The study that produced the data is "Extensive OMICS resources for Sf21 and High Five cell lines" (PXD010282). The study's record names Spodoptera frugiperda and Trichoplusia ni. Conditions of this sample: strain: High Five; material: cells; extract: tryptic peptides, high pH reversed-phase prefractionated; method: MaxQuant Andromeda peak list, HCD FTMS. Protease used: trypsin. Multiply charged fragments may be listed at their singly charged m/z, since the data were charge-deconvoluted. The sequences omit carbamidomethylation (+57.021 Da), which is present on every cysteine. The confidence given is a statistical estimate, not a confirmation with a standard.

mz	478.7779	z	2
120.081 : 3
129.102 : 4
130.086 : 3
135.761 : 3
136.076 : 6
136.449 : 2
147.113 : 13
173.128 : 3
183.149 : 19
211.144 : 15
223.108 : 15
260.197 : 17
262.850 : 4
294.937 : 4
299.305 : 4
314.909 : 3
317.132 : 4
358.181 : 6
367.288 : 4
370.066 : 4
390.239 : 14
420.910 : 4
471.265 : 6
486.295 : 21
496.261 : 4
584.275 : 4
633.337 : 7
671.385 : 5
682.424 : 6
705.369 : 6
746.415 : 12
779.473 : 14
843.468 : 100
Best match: LPLM[+15.9949]PEIK
Chance of being right: 99%
Modified residues: oxidation on M4 | Elemental formula: C44H77N9O12S | Calculated monoisotopic mass: 955.5412 Da | Backbone bonds with an ion: 6 of 7 | Neutral mass: 955.541 Da
Assignments:
120.081 : 3 unknown
129.102 : 4 y1-H2O
130.086 : 3 y1-NH3
135.761 : 3 unknown
136.076 : 6 unknown
136.449 : 2 unknown
147.113 : 13 y1
173.128 : 3 unknown
183.149 : 19 a2
211.144 : 15 b2
223.108 : 15 unknown
260.197 : 17 y2
262.850 : 4 unknown
294.937 : 4 unknown
299.305 : 4 unknown
314.909 : 3 unknown
317.132 : 4 unknown
358.181 : 6 internal PLM[+15.9949]
367.288 : 4 unknown
370.066 : 4 unknown
390.239 : 14 unknown
420.910 : 4 unknown
471.265 : 6 b4
486.295 : 21 y4
496.261 : 4 unknown
584.275 : 4 internal PLM[+15.9949]PE
633.337 : 7 y5
671.385 : 5 unknown
682.424 : 6 unknown
705.369 : 6 unknown
746.415 : 12 y6
779.473 : 14 y7-CH4SO
843.468 : 100 y7